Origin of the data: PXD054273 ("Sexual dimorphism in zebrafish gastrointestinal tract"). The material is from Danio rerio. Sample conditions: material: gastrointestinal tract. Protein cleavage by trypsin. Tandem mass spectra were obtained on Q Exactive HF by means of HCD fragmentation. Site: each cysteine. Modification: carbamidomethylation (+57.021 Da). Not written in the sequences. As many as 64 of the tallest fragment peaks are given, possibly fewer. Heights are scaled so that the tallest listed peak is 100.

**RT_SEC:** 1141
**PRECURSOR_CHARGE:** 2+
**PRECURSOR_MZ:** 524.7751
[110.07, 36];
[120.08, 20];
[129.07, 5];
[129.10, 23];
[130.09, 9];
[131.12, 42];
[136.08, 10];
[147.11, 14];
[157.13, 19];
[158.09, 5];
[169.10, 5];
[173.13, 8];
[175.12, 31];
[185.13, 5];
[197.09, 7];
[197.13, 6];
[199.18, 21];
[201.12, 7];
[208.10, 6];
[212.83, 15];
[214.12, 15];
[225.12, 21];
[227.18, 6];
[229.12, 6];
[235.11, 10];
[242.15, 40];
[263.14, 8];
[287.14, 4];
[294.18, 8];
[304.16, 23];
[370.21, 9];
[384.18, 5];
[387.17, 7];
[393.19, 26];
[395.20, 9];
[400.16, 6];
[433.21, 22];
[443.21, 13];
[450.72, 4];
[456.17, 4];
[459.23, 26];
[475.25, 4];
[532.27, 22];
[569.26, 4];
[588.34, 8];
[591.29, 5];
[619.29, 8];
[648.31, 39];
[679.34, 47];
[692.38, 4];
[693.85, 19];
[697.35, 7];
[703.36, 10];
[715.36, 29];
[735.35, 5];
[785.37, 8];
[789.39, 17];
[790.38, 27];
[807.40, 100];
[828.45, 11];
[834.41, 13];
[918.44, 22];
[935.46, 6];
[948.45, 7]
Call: LQQFVEER (secure)
Error: +0.7 ppm | Bonds covered: 7 of 7 | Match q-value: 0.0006 | From protein: Patatin-like phospholipase domain containing 7a (pnpla7a, A1L2A9) | Neutral mass: 1047.536 Da | Order not shown by the fragments: none
Fragment assignments:
m/z 120.08: F immonium
m/z 158.09: y1-NH3
m/z 175.12: y1
m/z 201.12: int(VE-CO)
m/z 225.12: b2-NH3
m/z 229.12: int(VE)
m/z 242.15: b2
m/z 287.14: y2-NH3
m/z 304.16: y2
m/z 370.21: b3
m/z 395.20: y6-H2O(2+)
m/z 433.21: y3
m/z 459.23: y7-H2O(2+)
m/z 532.27: y4
m/z 679.34: y5
m/z 789.39: y6-H2O
m/z 790.38: y6-NH3
m/z 807.40: y6
m/z 918.44: y7-NH3
m/z 935.46: y7
Apparently also in the isolation window: VNMDLEQAK (2+, m/z 524.26): y1 147.11, b2 214.12, y4 475.25, y5 588.34, y6 703.36, y7 834.41, y8 948.45